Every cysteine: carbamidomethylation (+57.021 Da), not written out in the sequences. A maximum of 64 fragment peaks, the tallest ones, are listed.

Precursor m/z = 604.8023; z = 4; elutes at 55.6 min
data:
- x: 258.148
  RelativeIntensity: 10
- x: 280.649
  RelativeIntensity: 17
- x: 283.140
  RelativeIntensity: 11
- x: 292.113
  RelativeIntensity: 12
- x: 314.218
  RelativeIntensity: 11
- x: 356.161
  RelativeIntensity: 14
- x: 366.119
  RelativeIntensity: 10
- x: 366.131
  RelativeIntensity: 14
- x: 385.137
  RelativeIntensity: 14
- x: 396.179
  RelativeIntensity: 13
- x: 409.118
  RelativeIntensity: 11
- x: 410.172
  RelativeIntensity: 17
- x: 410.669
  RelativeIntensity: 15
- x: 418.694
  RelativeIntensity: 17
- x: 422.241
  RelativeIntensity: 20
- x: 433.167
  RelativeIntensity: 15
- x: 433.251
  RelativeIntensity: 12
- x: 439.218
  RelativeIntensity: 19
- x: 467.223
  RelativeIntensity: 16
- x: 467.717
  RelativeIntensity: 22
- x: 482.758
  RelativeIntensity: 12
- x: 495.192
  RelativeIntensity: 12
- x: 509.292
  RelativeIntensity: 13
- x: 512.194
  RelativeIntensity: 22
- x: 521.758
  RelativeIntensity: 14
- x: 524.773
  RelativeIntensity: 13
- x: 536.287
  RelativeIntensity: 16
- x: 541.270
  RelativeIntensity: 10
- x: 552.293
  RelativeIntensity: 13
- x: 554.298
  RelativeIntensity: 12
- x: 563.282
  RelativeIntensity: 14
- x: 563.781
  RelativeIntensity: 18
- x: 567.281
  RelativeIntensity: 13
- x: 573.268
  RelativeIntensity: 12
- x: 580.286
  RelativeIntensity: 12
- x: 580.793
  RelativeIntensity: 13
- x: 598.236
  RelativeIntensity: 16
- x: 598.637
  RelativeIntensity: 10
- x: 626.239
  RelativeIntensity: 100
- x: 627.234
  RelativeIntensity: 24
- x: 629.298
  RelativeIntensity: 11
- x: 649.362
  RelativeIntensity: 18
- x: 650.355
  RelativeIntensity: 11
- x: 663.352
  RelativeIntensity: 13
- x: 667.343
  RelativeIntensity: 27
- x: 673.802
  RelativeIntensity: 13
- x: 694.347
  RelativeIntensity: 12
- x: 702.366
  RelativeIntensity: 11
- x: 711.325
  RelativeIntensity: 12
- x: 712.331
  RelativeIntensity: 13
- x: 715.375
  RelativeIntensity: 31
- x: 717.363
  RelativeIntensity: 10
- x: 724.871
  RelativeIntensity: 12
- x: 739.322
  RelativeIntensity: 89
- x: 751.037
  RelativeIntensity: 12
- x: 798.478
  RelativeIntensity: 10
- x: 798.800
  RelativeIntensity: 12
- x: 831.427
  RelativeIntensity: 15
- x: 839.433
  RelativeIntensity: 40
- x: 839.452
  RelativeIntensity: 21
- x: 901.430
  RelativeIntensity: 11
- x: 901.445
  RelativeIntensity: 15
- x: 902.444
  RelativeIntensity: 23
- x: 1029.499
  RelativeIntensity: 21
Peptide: MDHQNIPPLNNLQWYIYEK
Match confidence: 0.99
PTMs: none; Molecular formula: C111H162N28O31S; Calculated mass: 2415.1682 Da; Error: +4.9 ppm; Share of listed intensity explained: 46%; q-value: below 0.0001; Protein match: Gastrokine-2 (GKN2, Q86XP6); Neutral mass: 2415.180 Da
Ions assigned:
- y3, 439.218
- y4, 552.293
- y5, 715.375
- y6, 901.445
- y7, 1029.499
- y13++, 839.433
- b4, 512.194
- b5, 626.239
- b6, 739.322
- b7++, 418.694
- b8++, 467.223
- b12++, 694.347
- y2-H2O, 258.148
- y8-NH3++, 563.282
- b3-H2O, 366.119
- b7-NH3++, 410.172
- b11-NH3++, 629.298
- a6, 711.325
- int. NIPP, 422.241
- int. PPLNN, 536.287
- y8-NH3++ iso1, 563.781

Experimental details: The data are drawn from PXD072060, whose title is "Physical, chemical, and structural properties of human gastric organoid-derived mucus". The study covers Homo sapiens and Sus scrofa domesticus. Protein cleavage by trypsin. For these measurements the instrument was Bruker Daltonics timsTOF series.